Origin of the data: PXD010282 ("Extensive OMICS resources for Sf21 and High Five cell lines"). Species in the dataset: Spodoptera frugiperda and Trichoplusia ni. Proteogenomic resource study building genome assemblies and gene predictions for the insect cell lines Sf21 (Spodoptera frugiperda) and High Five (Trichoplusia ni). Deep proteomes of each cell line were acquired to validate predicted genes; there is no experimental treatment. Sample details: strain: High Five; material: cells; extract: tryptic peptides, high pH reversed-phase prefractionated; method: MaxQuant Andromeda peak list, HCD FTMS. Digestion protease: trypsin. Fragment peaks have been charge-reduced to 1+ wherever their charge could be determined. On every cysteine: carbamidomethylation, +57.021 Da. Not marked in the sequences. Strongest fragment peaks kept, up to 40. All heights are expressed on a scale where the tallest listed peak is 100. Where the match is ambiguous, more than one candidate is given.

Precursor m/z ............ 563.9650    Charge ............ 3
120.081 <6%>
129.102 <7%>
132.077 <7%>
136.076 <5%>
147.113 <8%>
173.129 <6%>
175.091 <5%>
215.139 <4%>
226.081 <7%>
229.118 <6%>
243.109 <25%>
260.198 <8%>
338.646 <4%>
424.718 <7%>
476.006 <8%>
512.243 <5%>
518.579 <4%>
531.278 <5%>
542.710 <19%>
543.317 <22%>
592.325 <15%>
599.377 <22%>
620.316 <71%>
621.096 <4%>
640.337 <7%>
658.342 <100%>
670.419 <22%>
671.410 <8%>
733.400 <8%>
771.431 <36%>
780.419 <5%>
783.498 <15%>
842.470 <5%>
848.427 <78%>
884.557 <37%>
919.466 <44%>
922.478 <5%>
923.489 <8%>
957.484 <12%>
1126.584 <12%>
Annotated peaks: 147.113 -> y1 +K; 260.198 -> y2 +I; 543.317 -> y5 +GPE; 658.342 -> y6 +N[Deamidated]; 771.431 -> y7 +L; 842.470 -> y8 +A; 957.484 -> y9 +D; 620.316 -> b6; 733.400 -> b7 +L; 848.427 -> b8 +D; 424.718 -> b8^2; 919.466 -> b9 +A; 129.102 -> y1-18; 640.337 -> y6-18; 592.325 -> a6; 229.118 -> internal LD; 120.081 -> immonium F
Rank 1: RTFGSALDALN[Deamidated]GPEIK
Match confidence: high, 99%
Mods: deamidation on N11 | Monoisotopic mass: 1688.8733 Da | Matched intensity: 64% | Backbone bonds with an ion: 8 of 15 | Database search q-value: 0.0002 | From protein: Mediator of RNA polymerase II transcription subunit 15 (LOC113501192, A0A7E5WBH3) | Residues: 535-550 | Organism: Trichoplusia ni